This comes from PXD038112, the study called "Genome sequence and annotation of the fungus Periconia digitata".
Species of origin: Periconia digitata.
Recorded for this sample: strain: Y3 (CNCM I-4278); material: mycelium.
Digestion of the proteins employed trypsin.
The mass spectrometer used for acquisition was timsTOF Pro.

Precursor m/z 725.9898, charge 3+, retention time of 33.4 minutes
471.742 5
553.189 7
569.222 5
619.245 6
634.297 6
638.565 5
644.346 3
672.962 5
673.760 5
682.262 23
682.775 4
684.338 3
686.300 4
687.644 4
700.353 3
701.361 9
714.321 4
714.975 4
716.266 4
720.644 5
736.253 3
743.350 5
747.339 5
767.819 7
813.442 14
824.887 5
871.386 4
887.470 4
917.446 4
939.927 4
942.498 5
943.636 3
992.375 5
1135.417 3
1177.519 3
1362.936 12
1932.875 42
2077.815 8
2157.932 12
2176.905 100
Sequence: DQGVEYFASNVELGPNGVEK, carrying an aluminium ion in place of three protons (+23.958 Da) at an undetermined site, about even
Precursor neutral mass: 2174.948 Da
Annotated peaks:
700.353: y7
813.442: y8 +L
942.498: y9 +E
471.742: y9²⁺
1932.875: y18
687.644: y19³⁺ +Q
553.189: b5
1135.417: b10